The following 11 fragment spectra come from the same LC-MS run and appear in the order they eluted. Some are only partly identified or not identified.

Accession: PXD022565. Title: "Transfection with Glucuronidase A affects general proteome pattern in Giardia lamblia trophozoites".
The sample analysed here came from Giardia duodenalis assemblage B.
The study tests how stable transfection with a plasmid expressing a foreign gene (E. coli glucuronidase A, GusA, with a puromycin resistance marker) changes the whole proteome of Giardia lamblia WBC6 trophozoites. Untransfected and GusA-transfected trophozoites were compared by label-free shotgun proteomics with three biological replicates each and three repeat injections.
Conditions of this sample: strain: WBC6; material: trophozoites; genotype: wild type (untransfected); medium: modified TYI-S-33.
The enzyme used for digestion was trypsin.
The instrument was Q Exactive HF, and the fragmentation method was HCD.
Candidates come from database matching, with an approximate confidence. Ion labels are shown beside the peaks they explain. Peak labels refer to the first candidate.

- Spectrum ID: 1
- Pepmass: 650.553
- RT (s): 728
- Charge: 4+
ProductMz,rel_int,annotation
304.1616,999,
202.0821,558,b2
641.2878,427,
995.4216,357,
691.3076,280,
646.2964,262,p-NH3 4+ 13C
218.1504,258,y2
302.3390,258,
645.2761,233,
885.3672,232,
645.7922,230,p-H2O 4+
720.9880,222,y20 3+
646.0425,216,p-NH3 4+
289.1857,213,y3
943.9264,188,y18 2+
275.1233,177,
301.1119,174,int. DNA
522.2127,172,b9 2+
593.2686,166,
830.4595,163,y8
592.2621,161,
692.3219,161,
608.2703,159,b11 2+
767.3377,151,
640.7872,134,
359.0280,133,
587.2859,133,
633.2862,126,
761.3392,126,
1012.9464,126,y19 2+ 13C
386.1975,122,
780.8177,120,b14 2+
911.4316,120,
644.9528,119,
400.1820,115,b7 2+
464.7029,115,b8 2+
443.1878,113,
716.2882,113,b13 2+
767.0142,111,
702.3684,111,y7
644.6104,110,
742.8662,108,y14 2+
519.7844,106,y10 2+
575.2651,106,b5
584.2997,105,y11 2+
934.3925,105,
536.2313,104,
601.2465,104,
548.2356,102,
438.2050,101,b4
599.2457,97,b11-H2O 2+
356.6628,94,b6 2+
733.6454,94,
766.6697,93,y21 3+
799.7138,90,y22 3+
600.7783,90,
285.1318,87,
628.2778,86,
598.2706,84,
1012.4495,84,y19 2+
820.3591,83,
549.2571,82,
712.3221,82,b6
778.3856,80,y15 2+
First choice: SNVHHHSEDATTDEAHKDNAIAAK selected as M+1 (99%)
Mods: none | Matched intensity: 44%

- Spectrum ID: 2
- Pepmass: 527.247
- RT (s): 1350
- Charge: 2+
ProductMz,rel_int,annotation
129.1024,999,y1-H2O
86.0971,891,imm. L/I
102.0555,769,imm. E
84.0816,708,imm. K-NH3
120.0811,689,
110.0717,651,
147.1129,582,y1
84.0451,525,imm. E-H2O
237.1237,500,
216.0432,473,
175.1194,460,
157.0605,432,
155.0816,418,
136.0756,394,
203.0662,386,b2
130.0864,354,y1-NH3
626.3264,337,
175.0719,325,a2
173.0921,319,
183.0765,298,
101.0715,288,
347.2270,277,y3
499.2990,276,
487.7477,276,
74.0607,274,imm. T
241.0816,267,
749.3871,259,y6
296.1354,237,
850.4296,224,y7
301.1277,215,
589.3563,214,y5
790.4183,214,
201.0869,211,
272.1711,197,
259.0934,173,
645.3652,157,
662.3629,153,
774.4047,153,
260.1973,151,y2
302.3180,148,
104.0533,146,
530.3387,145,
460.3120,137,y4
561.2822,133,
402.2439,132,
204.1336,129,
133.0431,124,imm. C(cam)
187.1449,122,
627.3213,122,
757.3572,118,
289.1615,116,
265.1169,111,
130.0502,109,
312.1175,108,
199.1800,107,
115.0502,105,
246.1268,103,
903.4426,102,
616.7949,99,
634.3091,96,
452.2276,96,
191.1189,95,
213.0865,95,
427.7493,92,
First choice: SDTC[+57.0215]ELSLK selected as M+1 (90%)
Mods: carbamidomethylation on C4 | Matched intensity: 41%

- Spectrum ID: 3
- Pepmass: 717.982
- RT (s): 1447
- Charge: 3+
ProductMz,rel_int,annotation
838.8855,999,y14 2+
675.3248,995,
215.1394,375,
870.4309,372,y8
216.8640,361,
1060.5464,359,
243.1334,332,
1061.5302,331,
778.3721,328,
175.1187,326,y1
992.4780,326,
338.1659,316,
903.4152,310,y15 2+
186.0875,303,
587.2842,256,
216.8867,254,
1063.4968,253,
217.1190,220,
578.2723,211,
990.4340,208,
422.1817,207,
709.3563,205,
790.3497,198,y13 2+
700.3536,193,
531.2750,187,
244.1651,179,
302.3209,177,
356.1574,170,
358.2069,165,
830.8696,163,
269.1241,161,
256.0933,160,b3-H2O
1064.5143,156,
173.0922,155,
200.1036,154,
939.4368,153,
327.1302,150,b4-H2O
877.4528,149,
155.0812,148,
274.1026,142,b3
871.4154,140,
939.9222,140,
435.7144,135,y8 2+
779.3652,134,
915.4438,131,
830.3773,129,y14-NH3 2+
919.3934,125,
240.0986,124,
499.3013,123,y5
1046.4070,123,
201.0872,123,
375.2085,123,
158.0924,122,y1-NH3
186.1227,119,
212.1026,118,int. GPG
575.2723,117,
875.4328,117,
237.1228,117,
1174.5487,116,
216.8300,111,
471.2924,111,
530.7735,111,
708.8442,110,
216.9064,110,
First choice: GDTAEPTREYC[+57.0215]PNC[+57.0215]GPGIR selected as M+2 (90%)
Mods: carbamidomethylation on C11 and carbamidomethylation on C14 | Matched intensity: 24%

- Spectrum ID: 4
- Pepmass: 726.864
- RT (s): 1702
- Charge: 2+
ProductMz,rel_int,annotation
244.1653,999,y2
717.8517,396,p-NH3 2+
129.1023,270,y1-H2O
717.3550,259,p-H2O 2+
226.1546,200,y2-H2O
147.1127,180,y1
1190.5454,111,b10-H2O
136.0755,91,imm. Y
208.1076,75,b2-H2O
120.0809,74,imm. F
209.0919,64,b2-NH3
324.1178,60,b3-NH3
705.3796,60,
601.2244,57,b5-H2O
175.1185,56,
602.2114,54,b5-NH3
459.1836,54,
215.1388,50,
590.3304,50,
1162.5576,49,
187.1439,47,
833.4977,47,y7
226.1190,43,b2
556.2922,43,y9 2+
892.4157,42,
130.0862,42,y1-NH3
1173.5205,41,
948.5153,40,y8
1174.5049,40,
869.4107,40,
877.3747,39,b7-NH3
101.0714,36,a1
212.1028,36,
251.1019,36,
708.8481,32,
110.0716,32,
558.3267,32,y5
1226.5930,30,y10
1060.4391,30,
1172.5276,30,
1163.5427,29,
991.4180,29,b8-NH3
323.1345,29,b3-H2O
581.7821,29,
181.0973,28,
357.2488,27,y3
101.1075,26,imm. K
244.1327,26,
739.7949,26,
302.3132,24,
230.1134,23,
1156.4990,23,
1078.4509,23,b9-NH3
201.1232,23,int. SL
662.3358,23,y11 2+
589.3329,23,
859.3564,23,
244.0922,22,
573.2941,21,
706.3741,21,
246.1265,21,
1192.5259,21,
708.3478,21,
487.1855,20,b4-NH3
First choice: QPDYDKFNSLPK selected as M+1 (99%)
Mods: none | Matched intensity: 76%

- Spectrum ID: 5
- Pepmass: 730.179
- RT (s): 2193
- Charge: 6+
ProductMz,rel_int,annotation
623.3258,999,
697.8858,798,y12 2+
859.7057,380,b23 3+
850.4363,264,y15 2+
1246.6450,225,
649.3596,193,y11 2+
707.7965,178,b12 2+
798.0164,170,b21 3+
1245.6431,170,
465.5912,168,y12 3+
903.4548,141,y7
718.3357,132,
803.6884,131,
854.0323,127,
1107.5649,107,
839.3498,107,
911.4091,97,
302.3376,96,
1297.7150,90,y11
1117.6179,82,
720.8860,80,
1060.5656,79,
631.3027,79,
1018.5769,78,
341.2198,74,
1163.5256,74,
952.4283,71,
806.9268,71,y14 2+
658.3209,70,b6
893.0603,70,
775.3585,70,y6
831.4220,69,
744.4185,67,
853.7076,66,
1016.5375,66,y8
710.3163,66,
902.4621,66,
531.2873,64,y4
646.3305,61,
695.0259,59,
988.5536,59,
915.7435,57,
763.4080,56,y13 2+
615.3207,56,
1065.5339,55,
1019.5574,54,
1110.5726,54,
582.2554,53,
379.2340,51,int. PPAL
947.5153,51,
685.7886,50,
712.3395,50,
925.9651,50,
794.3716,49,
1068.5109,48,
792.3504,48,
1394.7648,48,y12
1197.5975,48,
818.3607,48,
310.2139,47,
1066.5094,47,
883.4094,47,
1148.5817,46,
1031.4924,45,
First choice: SRGVEEC[+57.0215]PTC[+57.0215]HTPVGC[+57.0215]IHAENQGVSSMPPALLKEDQDLR selected as M+1 (85%); alternatively anything else (15%)
Mods: carbamidomethylation on C7, carbamidomethylation on C10 and carbamidomethylation on C16 | Matched intensity: 40%

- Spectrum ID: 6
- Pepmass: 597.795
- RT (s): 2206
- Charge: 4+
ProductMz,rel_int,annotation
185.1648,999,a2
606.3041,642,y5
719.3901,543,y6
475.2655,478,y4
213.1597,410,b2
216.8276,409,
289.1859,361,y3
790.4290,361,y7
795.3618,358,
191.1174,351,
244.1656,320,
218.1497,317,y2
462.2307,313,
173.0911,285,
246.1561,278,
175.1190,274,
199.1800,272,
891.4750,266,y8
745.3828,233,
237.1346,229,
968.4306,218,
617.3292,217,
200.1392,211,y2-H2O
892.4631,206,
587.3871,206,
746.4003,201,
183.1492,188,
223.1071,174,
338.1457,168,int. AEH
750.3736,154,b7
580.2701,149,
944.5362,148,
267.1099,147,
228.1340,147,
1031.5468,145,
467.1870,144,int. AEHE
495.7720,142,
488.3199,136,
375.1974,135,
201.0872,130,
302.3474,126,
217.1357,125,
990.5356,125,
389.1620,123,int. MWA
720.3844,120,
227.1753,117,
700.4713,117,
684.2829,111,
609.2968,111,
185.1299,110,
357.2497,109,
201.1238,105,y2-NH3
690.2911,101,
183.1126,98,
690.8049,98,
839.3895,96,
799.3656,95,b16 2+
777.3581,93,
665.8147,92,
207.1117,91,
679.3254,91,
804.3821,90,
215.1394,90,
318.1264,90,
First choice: VLAEHEAGSKDNGGMTALMWAAK selected as M+1 (90%)
Mods: none | Matched intensity: 40%

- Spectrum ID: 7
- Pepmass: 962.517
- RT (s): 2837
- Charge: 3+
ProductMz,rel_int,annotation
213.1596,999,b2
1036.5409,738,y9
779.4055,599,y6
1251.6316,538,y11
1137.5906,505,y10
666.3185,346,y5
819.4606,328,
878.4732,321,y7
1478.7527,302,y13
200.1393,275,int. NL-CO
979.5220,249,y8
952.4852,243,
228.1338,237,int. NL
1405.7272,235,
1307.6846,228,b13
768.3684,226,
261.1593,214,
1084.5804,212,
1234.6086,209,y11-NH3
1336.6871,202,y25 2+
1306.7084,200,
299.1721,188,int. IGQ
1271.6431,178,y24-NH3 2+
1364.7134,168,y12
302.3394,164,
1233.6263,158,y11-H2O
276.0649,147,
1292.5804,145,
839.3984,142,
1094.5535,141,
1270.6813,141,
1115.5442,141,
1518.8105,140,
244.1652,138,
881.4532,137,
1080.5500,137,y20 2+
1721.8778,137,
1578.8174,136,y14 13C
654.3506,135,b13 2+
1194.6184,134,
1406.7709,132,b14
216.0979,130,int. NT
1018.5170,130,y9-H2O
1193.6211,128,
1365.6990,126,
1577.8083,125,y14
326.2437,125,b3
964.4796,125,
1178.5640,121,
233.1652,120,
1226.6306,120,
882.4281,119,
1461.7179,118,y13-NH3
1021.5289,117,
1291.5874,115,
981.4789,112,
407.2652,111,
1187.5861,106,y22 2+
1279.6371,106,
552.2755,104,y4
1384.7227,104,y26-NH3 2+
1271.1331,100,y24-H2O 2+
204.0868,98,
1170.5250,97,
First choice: VIIGQTLSGSHN[+0.9840]VVNLNTGTVINTFER selected as M+1 (80%); alternatively VIIGQTLSGSHNVVNLNTGTVINTFER selected as M+2 (5%)
A deamidated peptide is hard to tell from a heavier isotope of the unmodified one.

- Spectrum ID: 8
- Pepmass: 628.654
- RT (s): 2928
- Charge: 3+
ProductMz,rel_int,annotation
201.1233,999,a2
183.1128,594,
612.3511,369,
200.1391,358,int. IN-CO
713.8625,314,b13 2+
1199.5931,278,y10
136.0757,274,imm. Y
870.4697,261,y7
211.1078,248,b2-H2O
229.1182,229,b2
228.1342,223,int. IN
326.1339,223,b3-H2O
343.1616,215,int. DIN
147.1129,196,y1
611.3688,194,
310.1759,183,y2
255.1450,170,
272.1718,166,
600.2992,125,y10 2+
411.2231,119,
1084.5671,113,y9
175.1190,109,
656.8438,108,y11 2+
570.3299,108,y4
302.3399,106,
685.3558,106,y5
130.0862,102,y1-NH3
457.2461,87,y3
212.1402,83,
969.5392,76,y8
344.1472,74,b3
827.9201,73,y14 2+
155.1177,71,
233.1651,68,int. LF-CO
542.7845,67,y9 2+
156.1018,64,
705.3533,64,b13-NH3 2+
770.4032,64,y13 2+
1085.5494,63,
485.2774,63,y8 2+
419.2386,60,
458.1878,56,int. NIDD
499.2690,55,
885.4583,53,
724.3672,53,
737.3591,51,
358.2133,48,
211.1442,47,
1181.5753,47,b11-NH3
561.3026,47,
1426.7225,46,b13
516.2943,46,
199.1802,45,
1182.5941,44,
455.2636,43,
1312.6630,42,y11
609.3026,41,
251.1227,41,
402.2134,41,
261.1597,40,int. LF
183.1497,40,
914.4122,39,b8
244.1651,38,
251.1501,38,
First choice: EVDINIDDVGKDLFYK selected as M+1 (99%)
Mods: none | Matched intensity: 65% | Organism: Giardia duodenalis

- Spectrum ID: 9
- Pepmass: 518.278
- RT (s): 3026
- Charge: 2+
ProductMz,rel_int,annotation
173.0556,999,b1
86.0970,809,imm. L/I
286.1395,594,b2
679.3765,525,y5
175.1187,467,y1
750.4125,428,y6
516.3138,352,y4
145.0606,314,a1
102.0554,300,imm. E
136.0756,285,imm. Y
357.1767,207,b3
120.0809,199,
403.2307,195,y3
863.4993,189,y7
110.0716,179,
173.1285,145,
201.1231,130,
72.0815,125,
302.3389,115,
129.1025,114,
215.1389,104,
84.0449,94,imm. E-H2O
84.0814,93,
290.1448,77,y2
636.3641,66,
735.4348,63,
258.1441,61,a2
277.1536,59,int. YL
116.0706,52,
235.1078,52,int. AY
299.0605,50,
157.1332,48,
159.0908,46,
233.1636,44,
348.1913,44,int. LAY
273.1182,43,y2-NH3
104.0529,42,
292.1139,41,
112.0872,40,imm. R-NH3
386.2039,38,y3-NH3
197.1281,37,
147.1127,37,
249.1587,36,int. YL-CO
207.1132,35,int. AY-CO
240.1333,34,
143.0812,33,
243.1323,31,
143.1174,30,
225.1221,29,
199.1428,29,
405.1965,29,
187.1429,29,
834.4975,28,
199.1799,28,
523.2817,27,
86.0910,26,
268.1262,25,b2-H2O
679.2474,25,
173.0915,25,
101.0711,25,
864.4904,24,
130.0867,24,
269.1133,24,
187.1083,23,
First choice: [+43.0058]-ELAYLIDR (90%)
Mods: carbamylation on the N-terminus | Matched intensity: 74%

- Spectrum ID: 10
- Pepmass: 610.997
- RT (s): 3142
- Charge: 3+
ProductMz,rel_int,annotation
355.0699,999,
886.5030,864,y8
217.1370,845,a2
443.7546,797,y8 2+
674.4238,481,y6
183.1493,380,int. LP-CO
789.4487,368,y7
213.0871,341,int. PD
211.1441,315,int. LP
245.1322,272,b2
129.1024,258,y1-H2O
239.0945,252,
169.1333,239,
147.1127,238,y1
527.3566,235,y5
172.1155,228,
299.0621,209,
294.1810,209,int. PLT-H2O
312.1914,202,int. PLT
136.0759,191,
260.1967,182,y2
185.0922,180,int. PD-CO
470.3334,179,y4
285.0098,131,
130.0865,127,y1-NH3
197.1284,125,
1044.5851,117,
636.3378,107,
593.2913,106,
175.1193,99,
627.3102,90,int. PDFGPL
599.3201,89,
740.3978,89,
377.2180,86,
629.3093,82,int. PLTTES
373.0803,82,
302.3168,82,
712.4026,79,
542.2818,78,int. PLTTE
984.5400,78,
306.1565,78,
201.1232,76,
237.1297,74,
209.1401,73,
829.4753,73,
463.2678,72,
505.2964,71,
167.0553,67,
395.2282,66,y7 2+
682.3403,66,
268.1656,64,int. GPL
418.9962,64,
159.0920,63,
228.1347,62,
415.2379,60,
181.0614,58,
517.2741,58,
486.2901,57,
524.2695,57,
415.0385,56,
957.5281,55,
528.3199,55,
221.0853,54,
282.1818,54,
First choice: MLPLTTESAPDFGPLLK selected as M+1 (99%)
Mods: none | Matched intensity: 59%

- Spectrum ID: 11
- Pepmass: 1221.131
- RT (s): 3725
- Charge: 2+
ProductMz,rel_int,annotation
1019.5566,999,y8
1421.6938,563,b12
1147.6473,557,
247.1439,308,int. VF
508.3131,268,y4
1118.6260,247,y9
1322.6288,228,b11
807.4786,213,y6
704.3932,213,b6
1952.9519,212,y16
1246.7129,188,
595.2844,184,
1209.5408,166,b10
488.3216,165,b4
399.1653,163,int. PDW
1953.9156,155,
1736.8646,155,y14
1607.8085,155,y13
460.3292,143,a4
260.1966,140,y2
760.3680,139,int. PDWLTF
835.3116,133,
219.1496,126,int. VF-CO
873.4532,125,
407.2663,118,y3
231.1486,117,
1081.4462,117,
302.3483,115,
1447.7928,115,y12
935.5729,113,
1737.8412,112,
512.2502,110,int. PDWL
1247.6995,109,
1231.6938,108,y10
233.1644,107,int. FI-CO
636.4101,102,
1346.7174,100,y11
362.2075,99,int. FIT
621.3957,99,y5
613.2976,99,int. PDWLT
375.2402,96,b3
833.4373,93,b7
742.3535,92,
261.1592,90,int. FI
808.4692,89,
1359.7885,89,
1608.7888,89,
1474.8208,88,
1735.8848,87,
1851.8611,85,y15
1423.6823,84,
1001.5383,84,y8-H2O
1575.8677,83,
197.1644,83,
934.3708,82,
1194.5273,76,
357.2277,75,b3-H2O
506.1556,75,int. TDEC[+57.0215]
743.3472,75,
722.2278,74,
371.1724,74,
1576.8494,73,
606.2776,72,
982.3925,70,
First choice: KVFITDEC[+57.0215]TDIVPDWLTFLK selected as M+1 (99%)
Mods: carbamidomethylation on C8 | Matched intensity: 64%